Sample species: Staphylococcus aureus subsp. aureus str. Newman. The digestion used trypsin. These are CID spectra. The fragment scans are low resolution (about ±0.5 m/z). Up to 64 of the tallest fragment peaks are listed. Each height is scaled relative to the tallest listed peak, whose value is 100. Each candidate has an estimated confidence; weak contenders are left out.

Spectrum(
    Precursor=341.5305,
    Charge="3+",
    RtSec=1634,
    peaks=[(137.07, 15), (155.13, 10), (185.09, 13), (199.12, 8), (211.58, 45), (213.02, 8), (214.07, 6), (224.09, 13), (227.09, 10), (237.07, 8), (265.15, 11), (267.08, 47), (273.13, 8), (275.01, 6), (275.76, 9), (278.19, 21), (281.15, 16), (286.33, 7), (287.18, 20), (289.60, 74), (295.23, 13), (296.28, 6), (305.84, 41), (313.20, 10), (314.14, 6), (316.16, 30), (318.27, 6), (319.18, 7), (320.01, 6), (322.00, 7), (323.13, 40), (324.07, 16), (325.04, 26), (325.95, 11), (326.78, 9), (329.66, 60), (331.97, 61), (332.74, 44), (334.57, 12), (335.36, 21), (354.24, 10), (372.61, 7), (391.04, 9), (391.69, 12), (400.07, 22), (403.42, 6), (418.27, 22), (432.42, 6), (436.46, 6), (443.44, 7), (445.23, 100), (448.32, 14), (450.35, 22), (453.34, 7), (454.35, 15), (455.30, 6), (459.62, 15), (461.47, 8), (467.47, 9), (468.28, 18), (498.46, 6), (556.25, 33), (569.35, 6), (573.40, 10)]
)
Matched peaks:
| m/z | ion |
|---|---|
| 445.23 | y3 |
| 289.60 | b5 2+ |
| 316.16 | y2 |
| 450.35 | b4 |
| 287.18 | y4 2+ |
| 468.28 | y7 2+ |
| 185.09 | y1 |
| 224.09 | b2 |
| 354.24 | b6 2+ |
| 573.40 | y4 |
| 319.18 | b3-H2O |
Rank 1: SK[Label:13C(6)15N(2)]IIQEMR[Label:13C(6)15N(4)] [99%]
Modifications: a heavy SILAC label on K2 and a heavy SILAC label on R8
Elemental formula: C30[13C]12H77N7[15N]6O13S
Monoisotopic mass: 1021.5709 Da
Explained intensity: 27%
Observed mass: 1021.570 Da
Order taken from the database: none